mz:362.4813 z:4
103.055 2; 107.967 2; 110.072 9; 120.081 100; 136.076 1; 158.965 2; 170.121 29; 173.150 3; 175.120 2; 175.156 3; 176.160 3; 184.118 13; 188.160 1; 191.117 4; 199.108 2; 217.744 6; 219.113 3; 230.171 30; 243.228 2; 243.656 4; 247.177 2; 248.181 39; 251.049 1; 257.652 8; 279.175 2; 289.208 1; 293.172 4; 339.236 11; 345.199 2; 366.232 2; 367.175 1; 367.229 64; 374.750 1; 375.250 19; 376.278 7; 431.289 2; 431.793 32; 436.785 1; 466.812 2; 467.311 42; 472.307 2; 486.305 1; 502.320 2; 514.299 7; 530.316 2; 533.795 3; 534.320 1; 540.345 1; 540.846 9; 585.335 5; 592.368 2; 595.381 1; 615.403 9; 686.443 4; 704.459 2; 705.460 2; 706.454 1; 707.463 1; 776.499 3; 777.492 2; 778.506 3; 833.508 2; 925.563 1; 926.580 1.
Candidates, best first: no peptide assigned

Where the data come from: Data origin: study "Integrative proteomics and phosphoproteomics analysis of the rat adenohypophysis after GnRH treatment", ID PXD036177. Organism of origin: Rattus norvegicus. Sample details: material: adenohypophysis; multiplexed conditions: negative control and GnRH (gonadorelin) treated. Enzyme used for proteolysis: trypsin. Instrument used: Q Exactive HF. Fragmentation used: HCD.